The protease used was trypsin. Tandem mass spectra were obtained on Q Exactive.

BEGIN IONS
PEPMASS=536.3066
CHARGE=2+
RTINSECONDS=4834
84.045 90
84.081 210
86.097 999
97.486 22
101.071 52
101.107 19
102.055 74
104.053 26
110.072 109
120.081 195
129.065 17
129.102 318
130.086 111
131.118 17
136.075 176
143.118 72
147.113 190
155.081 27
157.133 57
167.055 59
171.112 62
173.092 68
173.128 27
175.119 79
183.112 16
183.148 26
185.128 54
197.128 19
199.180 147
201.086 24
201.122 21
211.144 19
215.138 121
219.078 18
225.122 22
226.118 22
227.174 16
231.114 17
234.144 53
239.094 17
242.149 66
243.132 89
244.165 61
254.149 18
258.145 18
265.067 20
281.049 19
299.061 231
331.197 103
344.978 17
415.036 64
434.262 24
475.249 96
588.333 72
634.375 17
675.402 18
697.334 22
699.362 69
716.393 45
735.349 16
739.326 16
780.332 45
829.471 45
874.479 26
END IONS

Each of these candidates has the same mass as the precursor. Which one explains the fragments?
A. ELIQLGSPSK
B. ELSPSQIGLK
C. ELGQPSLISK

Candidate A. b and y ions matched: 8 for A, 3 for B and 4 for C.

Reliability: near certain
What each peak is:
immonium E-18 84.05
immonium K-17 84.08
immonium L/I 86.10
immonium Q 101.07
immonium K 101.11
a1 102.06
y1-18 129.10
y1-17 130.09
LG-28 internal 143.12
y1 147.11
LG internal 171.11
LI-28 internal 199.18
a2 215.14
b2-18 225.12
LI internal 227.17
y2 234.14
IQ internal 242.15
b2 243.13
LGS internal 258.15
y3 331.20
y5 475.25
y6 588.33
y7-17 699.36
y7 716.39
y8 829.47